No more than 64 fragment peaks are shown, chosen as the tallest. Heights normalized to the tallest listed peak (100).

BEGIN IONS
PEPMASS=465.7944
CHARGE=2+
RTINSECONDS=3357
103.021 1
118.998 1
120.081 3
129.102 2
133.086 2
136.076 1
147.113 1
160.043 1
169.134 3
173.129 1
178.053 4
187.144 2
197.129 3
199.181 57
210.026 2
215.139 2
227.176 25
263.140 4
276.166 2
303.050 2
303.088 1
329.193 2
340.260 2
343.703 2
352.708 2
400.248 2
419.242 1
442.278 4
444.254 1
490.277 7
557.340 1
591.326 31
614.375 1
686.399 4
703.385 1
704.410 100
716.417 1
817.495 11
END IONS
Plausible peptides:
1. IILTARPF	0.99
Elemental formula: C45H75N11O10 | Theoretical neutral mass: 929.5698 Da | Matched intensity: 90% | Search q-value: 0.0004 | Source protein: Neutral alpha-glucosidase AB (GANAB, Q14697) | Protein positions: 149-156 | Species: Homo sapiens | Observed mass: 929.574 Da | Peptide ends: one end was not made by the enzyme | Stretches of unproven order: P7-F8
Peak labels:
  120.081 F immonium
  187.144 internal-LT-CO
  197.129 internal-LT-H2O
  199.181 a2
  215.139 internal-LT
  227.176 b2
  263.140 y2
  329.193 internal-TAR
  340.260 b3
  343.703 y6-H2O(2+)
  352.708 y6(2+)
  400.248 y7-H2O(2+)
  419.242 y3
  442.278 internal-LTAR
  490.277 y4
  591.326 y5
  686.399 y6-H2O
  704.410 y6
  817.495 y7

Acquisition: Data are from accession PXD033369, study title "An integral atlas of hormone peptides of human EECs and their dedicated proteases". Organism(s): Homo sapiens. Experimental condition: genotype: wild type. The digest was prepared with trypsin. Measurements were performed with Orbitrap Exploris 480 as the instrument.